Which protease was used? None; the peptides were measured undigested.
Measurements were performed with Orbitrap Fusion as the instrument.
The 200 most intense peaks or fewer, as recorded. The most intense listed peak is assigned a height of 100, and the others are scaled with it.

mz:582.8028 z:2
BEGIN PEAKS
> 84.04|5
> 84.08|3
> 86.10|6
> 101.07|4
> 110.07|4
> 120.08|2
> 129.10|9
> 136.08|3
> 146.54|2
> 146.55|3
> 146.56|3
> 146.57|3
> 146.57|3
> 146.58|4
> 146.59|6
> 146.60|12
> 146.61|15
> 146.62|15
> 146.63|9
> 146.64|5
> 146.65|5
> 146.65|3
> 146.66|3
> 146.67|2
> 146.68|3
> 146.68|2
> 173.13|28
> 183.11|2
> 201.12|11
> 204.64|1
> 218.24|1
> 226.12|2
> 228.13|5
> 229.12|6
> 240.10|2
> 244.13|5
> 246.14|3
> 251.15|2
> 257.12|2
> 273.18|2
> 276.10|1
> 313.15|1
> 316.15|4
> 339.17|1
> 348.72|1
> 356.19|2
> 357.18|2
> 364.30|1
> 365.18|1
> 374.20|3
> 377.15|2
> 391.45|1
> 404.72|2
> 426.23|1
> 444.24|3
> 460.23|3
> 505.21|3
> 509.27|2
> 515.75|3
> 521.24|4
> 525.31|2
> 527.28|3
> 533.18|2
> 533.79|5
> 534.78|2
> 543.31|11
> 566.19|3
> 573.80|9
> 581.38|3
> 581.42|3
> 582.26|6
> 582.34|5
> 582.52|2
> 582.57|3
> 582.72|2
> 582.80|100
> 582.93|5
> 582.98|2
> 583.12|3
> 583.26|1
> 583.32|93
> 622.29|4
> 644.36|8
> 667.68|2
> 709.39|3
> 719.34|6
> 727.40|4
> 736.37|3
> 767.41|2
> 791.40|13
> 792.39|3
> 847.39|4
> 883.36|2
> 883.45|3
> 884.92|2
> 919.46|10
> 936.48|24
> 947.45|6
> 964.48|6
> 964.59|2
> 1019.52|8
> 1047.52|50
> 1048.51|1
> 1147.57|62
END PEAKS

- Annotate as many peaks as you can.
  [(582.80, "p++"), (1047.52, "b9"), (173.13, "a2"), (791.40, "b7"), (543.31, "b5"), (201.12, "b2"), (919.46, "b8"), (573.80, "p-H2O++"), (644.36, "b6"), (1019.52, "a9"), (947.45, "y8-NH3"), (229.12, "y2-NH3"), (964.48, "y8"), (86.10, "imm L/I"), (228.13, "y2-H2O"), (84.04, "imm Q-NH3"), (101.07, "imm Q"), (622.29, "y5"), (521.24, "y4"), (727.40, "b7-CH4SO"), (316.15, "b3"), (84.08, "imm K-NH3"), (246.14, "y2"), (374.20, "y3"), (505.21, "internal TM(ox)QQ"), (460.23, "b8++"), (444.24, "b4"), (183.11, "b2-H2O"), (525.31, "b5-H2O"), (357.18, "y3-NH3"), (356.19, "y3-H2O"), (377.15, "internal TM(ox)Q"), (426.23, "b4-H2O"), (1048.51, "b9 13C")]

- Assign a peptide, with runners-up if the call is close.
  1) SLDKVTM(ox)QQV (secure)